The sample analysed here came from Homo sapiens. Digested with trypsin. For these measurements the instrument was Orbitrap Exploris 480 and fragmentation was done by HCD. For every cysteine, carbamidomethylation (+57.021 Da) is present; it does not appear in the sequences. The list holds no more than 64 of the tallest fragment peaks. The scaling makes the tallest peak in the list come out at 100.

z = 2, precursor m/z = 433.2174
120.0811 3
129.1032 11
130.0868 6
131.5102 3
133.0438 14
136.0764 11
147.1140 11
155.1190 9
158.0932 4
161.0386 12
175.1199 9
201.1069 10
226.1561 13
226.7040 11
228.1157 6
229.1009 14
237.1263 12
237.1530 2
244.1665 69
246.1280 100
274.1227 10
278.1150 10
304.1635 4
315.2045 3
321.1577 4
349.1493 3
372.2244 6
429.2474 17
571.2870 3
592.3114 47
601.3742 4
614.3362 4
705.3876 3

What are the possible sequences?
CIYGGAPK
Conf.: 0.99

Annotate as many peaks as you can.
246.1280 [a2], 244.1665 [y2], 592.3114 [y6], 429.2474 [y5], 133.0438 [a1], 226.1561 [y2-H2O], 136.0764 [immonium Y], 147.1140 [y1], 129.1032 [y1-H2O], 274.1227 [b2], 278.1150 [internal YGG], 372.2244 [y4], 130.0868 [y1-NH3], 349.1493 [internal YGGA], 315.2045 [y3]

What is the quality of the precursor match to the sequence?
Expected m/z 433.2155; deviation +4.5 ppm.

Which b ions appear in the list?
b2.